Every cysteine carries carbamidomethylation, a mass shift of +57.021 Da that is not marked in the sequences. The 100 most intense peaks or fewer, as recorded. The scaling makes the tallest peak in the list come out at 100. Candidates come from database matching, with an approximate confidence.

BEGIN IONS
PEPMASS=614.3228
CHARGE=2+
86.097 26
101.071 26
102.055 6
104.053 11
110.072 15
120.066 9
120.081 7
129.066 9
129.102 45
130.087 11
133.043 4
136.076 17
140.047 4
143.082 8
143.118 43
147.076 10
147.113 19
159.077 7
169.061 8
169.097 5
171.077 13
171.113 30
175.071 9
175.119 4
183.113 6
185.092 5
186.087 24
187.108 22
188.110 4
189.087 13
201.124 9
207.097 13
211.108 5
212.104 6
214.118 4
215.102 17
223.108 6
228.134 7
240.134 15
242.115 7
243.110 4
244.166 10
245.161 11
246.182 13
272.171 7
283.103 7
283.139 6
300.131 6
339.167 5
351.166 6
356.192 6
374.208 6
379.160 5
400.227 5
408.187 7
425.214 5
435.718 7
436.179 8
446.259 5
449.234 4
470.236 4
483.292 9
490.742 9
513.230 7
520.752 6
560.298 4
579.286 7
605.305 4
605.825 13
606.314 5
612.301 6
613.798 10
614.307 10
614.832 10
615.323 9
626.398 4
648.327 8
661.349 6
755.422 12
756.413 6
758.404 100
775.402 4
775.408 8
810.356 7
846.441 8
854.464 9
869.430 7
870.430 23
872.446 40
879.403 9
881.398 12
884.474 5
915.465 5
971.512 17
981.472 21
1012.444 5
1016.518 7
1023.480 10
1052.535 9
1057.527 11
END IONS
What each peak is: 147.11 -> y1 | 246.18 -> y2 | 446.26 -> y4 | 560.30 -> y5 | 661.35 -> y6 | 758.40 -> y7 | 872.45 -> y8 | 1057.53 -> y10 | 171.11 -> b2 | 228.13 -> b3 | 356.19 -> b4 | 470.24 -> b5 | 129.10 -> y1-18 | 130.09 -> y1-17 | 520.75 -> y10-17^2+ | 339.17 -> b4-17 | 143.12 -> a2 | 300.13 -> internal GQN | 513.23 -> internal PTNAE | 612.30 -> internal PTNAEV | 86.10 -> immonium L/I | 101.07 -> immonium Q | 102.06 -> immonium E
Putative IDs:
1) GLGQNPTNAEVK 0.99
Molecular formula: C51H86N16O19 | Calculated mass: 1226.6255 Da | Precursor mass error: +4.5 ppm | Explained intensity: 39% | Backbone bonds with an ion: 9 of 11 | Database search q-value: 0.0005 | Protein match: EF-hand domain-containing protein (NEMVEDRAFT_v1g189473, A7SG62) | Location: 39-50

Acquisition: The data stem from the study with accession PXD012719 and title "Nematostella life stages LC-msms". Organism of origin: Nematostella vectensis. Enzymatic digestion was performed using trypsin. Run on Q Exactive. Charge deconvolution was applied to those fragments whose charge was readable.